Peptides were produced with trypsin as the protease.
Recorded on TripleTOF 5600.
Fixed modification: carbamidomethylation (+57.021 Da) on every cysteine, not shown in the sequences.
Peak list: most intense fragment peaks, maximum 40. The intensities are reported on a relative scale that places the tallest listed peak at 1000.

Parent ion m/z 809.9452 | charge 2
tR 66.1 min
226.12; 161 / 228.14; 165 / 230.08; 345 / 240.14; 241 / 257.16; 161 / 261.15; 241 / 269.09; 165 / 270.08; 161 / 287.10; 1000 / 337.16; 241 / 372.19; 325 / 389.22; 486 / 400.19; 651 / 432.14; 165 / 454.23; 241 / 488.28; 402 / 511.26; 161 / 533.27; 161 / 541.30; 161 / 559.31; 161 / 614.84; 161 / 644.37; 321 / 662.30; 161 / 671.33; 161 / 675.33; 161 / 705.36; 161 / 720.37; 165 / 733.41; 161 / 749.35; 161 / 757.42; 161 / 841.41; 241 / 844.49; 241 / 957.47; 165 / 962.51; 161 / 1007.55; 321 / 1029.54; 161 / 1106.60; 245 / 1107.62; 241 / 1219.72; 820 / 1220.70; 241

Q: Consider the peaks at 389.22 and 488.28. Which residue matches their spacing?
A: The peaks are 99.06 apart, matching valine (V) with residue mass 99.07.

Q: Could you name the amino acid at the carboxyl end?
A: K = lysine.

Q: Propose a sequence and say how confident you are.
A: DNGIIVYSIGVVGANK
Chance of being right: 99%

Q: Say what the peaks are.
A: 389.22 = y4 | 488.28 = y5 | 644.37 = y7 | 844.49 = y9 | 1007.55 = y10 | 1106.60 = y11 | 1219.72 = y12 | 230.08 = b2 | 287.10 = b3 | 400.19 = b4 | 372.19 = y4-NH3 | 269.09 = b3-H2O